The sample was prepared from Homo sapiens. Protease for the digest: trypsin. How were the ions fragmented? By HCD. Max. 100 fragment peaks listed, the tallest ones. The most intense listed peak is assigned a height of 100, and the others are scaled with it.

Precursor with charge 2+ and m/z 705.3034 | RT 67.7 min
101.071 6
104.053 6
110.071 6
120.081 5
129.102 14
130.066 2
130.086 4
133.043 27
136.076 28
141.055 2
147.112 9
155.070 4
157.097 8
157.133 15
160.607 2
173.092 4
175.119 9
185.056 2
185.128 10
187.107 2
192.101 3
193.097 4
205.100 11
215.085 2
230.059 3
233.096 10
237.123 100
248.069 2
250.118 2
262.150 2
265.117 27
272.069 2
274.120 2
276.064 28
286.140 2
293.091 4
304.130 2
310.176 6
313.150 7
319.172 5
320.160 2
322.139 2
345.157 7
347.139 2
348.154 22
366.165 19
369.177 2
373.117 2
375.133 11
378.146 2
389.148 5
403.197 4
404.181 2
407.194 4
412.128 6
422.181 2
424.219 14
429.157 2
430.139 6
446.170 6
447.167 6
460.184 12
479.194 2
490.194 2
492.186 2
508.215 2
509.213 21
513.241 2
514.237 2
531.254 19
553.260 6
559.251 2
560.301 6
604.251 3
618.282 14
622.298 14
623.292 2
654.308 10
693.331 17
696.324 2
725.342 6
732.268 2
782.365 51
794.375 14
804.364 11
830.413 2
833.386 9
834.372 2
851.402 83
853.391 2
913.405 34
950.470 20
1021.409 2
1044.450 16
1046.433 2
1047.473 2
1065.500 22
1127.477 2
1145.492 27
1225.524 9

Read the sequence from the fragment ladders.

Precursor: m/z 705.3034; charge: 2+; neutral mass: 1408.592 Da.

The y ions, taken from the C-terminus, build up from water plus a proton (19.018):
y1 147.112: +128.094 = K
y2 310.176: +163.064 = Y
y3 424.219: +114.043 = N
y4 553.260: +129.041 = E
y5 654.308: +101.048 = T
y6 725.342: +71.034 = A
y7 782.365: +57.023 = G
y8 913.405: +131.040 = M
y9 1044.450: +131.045 = M
y10 1145.492: +101.042 = T
Interval from the last y ion to the full peptide (MH+): 264.11 = a gap, perhaps T + Y

Reading from the N-terminal end, the b series starts at a proton (1.007):
b2 265.117: +264.110 = a gap, perhaps T + Y
b3 366.165: +101.048 = T

The steps fix <264.110>TMMGATENYK, where a mass stands for residues that they leave open.

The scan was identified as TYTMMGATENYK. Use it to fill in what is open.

- TY: calculated 264.111, observed 264.110
Total: 1408.600 Da calculated, 1408.592 Da from the precursor.

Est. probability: 0.90
Fragment assignments: 147.112 = y1 | 310.176 = y2 | 424.219 = y3 | 553.260 = y4 | 654.308 = y5 | 725.342 = y6 | 782.365 = y7 | 913.405 = y8 | 1044.450 = y9 | 1145.492 = y10 | 265.117 = b2 | 366.165 = b3 | 129.102 = y1-H2O | 130.086 = y1-NH3 | 407.194 = y3-NH3 | 1127.477 = y10-H2O | 348.154 = b3-H2O | 479.194 = b4-H2O | 237.123 = a2 | 173.092 = int. AT | 205.100 = int. TM-CO | 215.085 = int. TM-H2O | 233.096 = int. TM | 104.053 = Imm-M | 136.076 = Imm-Y
Probable second peptide in the scan: ALC[Carbamidomethyl]DVGTAISC[Carbamidomethyl]SR (2+), giving 175.119 = y1 | 185.128 = b2 | 262.150 = y2 | 345.157 = b3 | 422.181 = y3 | 460.184 = b4 | 509.213 = y4 | 559.251 = b5 | 622.298 = y5 | 693.331 = y6 | 794.375 = y7 | 851.402 = y8 | 950.470 = y9 | 1065.500 = y10 | 1225.524 = y11